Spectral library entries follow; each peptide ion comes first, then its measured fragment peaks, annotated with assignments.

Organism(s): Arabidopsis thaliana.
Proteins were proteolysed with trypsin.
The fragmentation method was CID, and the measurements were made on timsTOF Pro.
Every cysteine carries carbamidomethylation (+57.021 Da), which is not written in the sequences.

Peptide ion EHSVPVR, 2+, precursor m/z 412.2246
[204.082,6]
[221.111,5]
[239.120,3] "a2"
[249.096,7] "b2-H2O"
[249.109,7]
[253.133,2]
[254.165,6]
[255.151,3]
[267.116,16] "b2"
[272.176,8]
[306.139,5]
[308.144,4]
[309.143,2]
[324.170,3] "int(HSV)"
[327.210,5]
[336.135,10] "b3-H2O"
[337.143,5]
[339.203,2]
[347.711,12] "y6++"
[348.202,5]
[350.702,4]
[353.236,1] "y3-H2O"
[353.248,2]
[354.145,9] "b3"
[354.163,10]
[354.172,7]
[354.213,13] "y3-NH3"
[354.223,8]
[354.234,7]
[355.276,7]
[356.241,2]
[356.259,3]
[363.154,1]
[371.072,2]
[371.235,17]
[371.247,16] "y3"
[371.257,24]
[372.233,11]
[386.209,5]
[387.190,4]
[388.304,5]
[388.733,10]
[389.206,4]
[394.714,7]
[403.727,8]
[410.276,1]
[417.196,4]
[417.225,7]
[422.212,4]
[425.273,2]
[441.170,6]
[441.203,9]
[442.182,5]
[443.272,4]
[451.225,2]
[451.269,5]
[453.216,4] "b4"
[453.262,24]
[454.278,4]
[466.195,4]
[470.316,30] "y4"
[474.282,5]
[505.286,6]
[506.333,7]
[512.346,5]
[516.372,2]
[517.318,6]
[523.312,8]
[537.312,5]
[539.332,5] "y5-H2O"
[543.214,2]
[545.308,4]
[545.341,4]
[550.332,2]
[557.350,100] "y5"
[558.319,7]
[560.247,5]
[565.275,5]
[565.305,3]
[568.339,2]
[581.318,2]
[582.305,9]
[615.350,2]
[632.295,4]
[662.338,5]
[676.405,5] "y6-H2O"
[697.346,7]
[706.401,4]
[708.438,3]
[724.430,39]
ID confidence: 90%

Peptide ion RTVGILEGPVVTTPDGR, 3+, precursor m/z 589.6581
[232.137,4] "y2"
[254.152,6] "int(GPV)"
[258.163,5] "b2"
[283.208,6]
[284.557,2]
[312.221,3]
[320.715,8] "b6++"
[325.227,3]
[326.233,6]
[357.225,3] "b3"
[365.194,3]
[385.232,4] "b7++"
[385.741,8]
[404.225,4]
[404.750,6]
[410.167,5]
[410.257,4]
[411.284,4]
[414.253,13] "b4"
[426.231,5]
[432.261,5]
[444.230,34] "y4"
[453.256,6] "b9-H2O++"
[455.773,5]
[470.280,2]
[471.263,18] "y9++"
[482.277,4]
[485.245,6]
[493.282,5]
[497.916,2]
[499.339,5] "a5"
[499.766,8] "y10++"
[510.284,2]
[511.814,6] "b10++"
[512.312,9]
[527.264,4] "y5-H2O"
[527.324,10] "b5"
[527.340,28]
[527.354,6]
[537.308,4]
[545.260,7] "y5"
[545.280,31]
[549.360,5]
[561.342,2] "b11++"
[565.287,7]
[567.257,4]
[584.660,9]
[595.362,4]
[595.381,5]
[596.859,4]
[602.864,4] "b12-H2O++"
[612.425,4] "a6"
[621.843,5]
[631.908,4]
[640.420,33] "b6"
[646.297,9]
[646.327,100] "y6"
[646.349,34]
[646.429,4]
[672.159,2]
[702.374,3]
[726.487,2]
[727.391,2] "y7-H2O"
[729.381,6]
[745.393,57] "y7"
[746.425,6] "y15-H2O++"
[746.816,3]
[769.464,52] "b7"
[769.505,3]
[770.497,2]
[770.519,4]
[781.460,2]
[782.509,4]
[798.439,2]
[800.523,4]
[808.487,6] "b8-H2O"
[826.488,47] "b8"
[844.466,3] "y8"
[881.096,8]
[890.427,2]
[892.552,6]
[908.415,7]
[914.425,5]
[923.526,20] "b9"
[941.506,2] "y9"
[941.522,16]
[941.530,7]
[943.545,2]
[992.663,2]
[994.606,2] "a10"
[994.633,25]
[999.548,3]
[1005.621,3]
[1022.576,5]
[1022.608,22] "b10"
[1022.637,4]
[1094.679,2]
[1110.687,4]
[1162.581,2]
[1240.661,6] "y12"
ID confidence: 90%

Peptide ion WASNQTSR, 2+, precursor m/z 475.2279
[213.104,2]
[231.117,2]
[241.114,2]
[247.097,2]
[262.159,2] "y2"
[268.117,2]
[282.133,4]
[289.151,2]
[299.148,2]
[310.124,2]
[311.126,3]
[315.648,2]
[321.184,3]
[328.122,2]
[328.139,3]
[329.715,2]
[332.155,1]
[337.143,2]
[345.162,3] "b3"
[347.141,1]
[356.159,1]
[363.204,6] "y3"
[365.158,2]
[369.733,3]
[379.178,2]
[383.179,2]
[387.190,2]
[398.188,2]
[400.124,1]
[405.146,2]
[408.164,2]
[414.167,2]
[414.180,2]
[417.705,2]
[431.208,3]
[435.200,3]
[442.178,4] "b4-NH3"
[443.720,2]
[449.706,2]
[458.209,2]
[458.706,3]
[465.770,2]
[466.226,2] "p-H2O++"
[466.253,1]
[467.219,4]
[473.250,7] "y4-H2O"
[485.220,2]
[491.260,11] "y4"
[493.272,1]
[506.240,1]
[508.222,2]
[518.220,1]
[519.181,1]
[553.244,1]
[560.348,2]
[570.289,4]
[571.266,6]
[581.314,1]
[588.284,7] "y5-NH3"
[588.311,2]
[597.279,1]
[599.249,1]
[605.286,3]
[605.311,22] "y5"
[605.335,2]
[616.277,2]
[633.216,2]
[637.287,2]
[648.322,2]
[662.325,3]
[674.155,1]
[674.346,3]
[686.317,2]
[692.313,2]
[692.341,100] "y6"
[692.373,4]
[697.292,2]
[698.341,1]
[703.298,2]
[703.865,2]
[720.393,2]
[721.363,1]
[729.308,1]
[729.346,4]
[745.368,19] "y7-H2O"
[746.330,4]
[746.395,1]
[747.394,2]
[763.302,1]
[763.383,92] "y7"
[764.437,2]
[765.399,7]
[772.364,7]
[773.322,2]
[800.366,2]
[802.372,1]
[818.357,2]
[818.390,18]
[828.404,3]
[914.437,14]
ID confidence: 99%